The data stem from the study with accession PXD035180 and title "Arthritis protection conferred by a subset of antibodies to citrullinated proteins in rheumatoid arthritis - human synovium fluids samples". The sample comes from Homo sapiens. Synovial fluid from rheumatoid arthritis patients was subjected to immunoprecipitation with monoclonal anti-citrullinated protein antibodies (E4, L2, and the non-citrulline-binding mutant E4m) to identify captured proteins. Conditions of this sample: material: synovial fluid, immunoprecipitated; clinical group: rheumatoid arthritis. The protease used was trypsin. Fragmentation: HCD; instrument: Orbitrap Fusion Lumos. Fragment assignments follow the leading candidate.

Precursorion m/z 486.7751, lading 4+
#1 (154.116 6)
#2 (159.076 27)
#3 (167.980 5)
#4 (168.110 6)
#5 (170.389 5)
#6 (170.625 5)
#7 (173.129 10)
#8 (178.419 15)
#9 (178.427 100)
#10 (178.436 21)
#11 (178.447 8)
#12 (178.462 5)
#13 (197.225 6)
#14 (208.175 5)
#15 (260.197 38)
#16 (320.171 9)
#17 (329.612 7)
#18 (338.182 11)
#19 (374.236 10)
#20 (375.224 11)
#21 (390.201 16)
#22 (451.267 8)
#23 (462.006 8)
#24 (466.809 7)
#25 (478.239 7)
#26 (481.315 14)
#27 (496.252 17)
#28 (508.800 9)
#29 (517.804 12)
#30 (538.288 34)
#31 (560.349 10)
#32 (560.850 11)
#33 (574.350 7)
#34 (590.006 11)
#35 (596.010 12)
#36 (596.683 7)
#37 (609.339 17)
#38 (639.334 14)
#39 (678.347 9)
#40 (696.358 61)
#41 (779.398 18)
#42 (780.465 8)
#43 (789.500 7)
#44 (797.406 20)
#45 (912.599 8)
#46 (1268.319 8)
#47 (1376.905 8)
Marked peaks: 260.197 y2 +LK, 375.224 y3 +D, 538.288 y4 +Y, 639.334 y5 +T, 320.171 y5^2, 696.358 y6 +G, 797.406 y7 +T, 596.010 y16^3, 159.076 b2 +SA, 496.252 b5 +SLH, 609.339 b6 +L, 517.804 b10^2, 574.350 b11^2 +I, 678.347 y6-H2O, 779.398 y7-H2O, 390.201 y7-H2O^2, 478.239 b5-H2O, 508.800 b10-H2O^2, 338.182 int(SLH), 451.267 int(SLHL)
Match: SASLHLPKLSITGTYDLK (confident)
PTMs: none
Precursor mass error: -0.8 ppm
Explained intensity: 53%
Protein's organism: Homo sapiens
Measured neutral mass: 1943.071 Da
Residues whose order the peaks leave open: S1-A2, S3-H5, P7-S10, L17-K18